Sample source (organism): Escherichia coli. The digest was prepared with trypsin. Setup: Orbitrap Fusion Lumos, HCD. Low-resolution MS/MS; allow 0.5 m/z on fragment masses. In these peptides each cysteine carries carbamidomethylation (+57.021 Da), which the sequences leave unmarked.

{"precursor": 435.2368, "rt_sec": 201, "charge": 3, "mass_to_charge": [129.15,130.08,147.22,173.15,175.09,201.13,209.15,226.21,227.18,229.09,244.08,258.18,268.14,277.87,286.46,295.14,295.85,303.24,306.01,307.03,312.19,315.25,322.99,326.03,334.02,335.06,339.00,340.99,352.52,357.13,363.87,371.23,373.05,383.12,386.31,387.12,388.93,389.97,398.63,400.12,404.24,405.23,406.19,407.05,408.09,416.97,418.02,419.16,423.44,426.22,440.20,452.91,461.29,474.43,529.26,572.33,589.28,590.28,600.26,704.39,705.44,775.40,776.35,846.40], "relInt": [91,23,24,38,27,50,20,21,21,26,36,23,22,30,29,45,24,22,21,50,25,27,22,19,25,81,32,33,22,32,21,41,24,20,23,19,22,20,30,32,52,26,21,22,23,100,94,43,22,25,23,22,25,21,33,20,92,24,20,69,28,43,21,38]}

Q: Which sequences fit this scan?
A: KDLTAADGQTRK, 0.99

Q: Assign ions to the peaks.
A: 129.15 (y1-H2O) | 147.22 (y1) | 244.08 (b2) | 295.14 (y5(2+)) | 303.24 (y2) | 357.13 (b3) | 404.24 (y3) | 440.20 (b4-H2O) | 474.43 (y9(2+)) | 529.26 (b5) | 589.28 (y5) | 590.28 (y5 isotope) | 600.26 (b6) | 704.39 (y6) | 705.44 (y6 isotope) | 775.40 (y7) | 776.35 (y7 isotope) | 846.40 (y8)

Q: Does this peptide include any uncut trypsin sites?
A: Missed sites: 2, after K1 and R11.

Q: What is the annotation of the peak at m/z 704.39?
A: The peak at m/z 704.39 comes from y6, that is, the last 6 residues (DGQTRK), charge 1+.

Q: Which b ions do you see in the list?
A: b2, b3, b5 and b6.